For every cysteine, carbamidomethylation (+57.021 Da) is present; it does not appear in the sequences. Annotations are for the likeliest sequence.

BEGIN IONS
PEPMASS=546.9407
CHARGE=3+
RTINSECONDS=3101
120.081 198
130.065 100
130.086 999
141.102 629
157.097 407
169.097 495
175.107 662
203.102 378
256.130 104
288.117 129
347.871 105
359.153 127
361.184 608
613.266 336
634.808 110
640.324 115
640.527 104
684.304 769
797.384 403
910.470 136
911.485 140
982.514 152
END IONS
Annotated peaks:
361.184 y3 +ERG
613.266 y5 +HD
684.304 y6 +A
797.384 y7 +I
910.470 y8 +L
634.808 y12++
203.102 b2 +TT
175.107 a2
141.102 int(PA-CO)
169.097 int(PA)
256.130 int(PAS)
288.117 int(ASE)
359.153 int(ASEA)
Putative peptide: TTPASEAALIAHDERG
Posterior probability: 90%
Other candidates: n/a
Backbone bonds with an ion: 7 of 15
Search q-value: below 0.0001
Observed mass: 1637.800 Da
Order taken from the database: P3-A4, S5-A8, H12-D13, E14-G16

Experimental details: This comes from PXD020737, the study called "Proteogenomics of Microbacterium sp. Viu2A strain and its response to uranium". Taxonomy: Microbacterium sp. Proteins separated briefly by SDS-PAGE, excised as polyacrylamide bands, trypsin-digested; peptides analysed by nanoLC-MS/MS on a Q Exactive HF with a 180-min gradient. Experimental condition: strain: Viu2A. The proteins had been digested by trypsin. Instrument = Q Exactive HF.